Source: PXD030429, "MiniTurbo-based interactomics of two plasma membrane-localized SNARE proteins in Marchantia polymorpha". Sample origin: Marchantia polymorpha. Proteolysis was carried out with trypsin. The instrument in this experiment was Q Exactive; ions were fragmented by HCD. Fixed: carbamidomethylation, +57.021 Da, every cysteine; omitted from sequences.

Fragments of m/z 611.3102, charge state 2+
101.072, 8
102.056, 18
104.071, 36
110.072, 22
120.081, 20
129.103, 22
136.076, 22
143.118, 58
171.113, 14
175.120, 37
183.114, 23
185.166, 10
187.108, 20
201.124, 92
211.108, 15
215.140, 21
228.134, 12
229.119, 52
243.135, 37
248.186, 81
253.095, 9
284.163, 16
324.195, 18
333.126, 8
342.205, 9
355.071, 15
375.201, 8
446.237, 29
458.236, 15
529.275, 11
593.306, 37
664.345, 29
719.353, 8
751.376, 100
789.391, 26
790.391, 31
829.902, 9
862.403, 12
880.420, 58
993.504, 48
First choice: EVLESAFAAER - 99%
Mods: none
Molecular formula: C53H84N14O19
Monoisotopic mass: 1220.6037 Da
Intensity explained: 57%
Source protein: C-CAP/cofactor C-like domain-containing protein (AXG93_613s1030, A0A176VNS2)
Residues: 95-105
Taxon: Marchantia polymorpha
Precursor neutral mass: 1220.606 Da
Stretches of unproven order: E1-V2, A9-E10
Fragment assignments: 751.376 y7; 201.124 a2; 880.420 y8; 229.119 b2; 993.504 y9; 243.135 int. LE; 175.120 y1; 593.306 y5; 664.345 y6; 446.237 y4; 215.140 int. LE-CO; 120.081 immonium F; 102.056 a1; 324.195 b3-H2O; 211.108 b2-H2O; 862.403 y8-H2O; 342.205 b3; 375.201 y3